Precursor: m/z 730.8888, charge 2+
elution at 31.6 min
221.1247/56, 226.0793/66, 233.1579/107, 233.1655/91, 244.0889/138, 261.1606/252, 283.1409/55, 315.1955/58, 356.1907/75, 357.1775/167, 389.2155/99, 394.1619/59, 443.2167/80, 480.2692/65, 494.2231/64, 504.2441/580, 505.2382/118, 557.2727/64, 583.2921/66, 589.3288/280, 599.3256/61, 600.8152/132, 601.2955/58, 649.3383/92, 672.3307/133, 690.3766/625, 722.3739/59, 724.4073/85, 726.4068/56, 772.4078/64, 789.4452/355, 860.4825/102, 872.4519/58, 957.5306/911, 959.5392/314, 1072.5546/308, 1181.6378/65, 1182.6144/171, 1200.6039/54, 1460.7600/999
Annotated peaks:
233.1655 a2
261.1606 b2
356.1907 internal GGQL
357.1775 internal LQD
389.2155 b3
504.2441 b4
583.2921 b5-H2O
589.3288 y6
600.8152 y12(2+)
601.2955 b5
672.3307 b6
690.3766 y7
722.3739 precursor-NH3(2+)
772.4078 y8-NH3
789.4452 y8
860.4825 y9
872.4519 b8
957.5306 y10
1072.5546 y11
1182.6144 y12-H2O
1200.6039 y12
ID: FLQDPAVTGGQLSK
Reliability: 99%
Calculated mass: 1459.7671 Da
Error: -2.8 ppm
Intensity explained: 64%
Cleavages seen: 7 of 13
From protein: PDZ domain trypsin-like serine protease (CCNA_03396, A0A0H3CET4)
Taxon: Caulobacter vibrioides

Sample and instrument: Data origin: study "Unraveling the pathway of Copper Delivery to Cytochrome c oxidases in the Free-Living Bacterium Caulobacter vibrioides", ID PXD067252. Biological source: Caulobacter vibrioides NA1000. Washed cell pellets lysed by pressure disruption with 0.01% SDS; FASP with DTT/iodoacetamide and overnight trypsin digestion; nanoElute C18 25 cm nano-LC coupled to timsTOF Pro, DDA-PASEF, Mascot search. Sample details: strain: NA1000; material: whole cells. Protease for the digest: trypsin. The instrument was timsTOF Pro.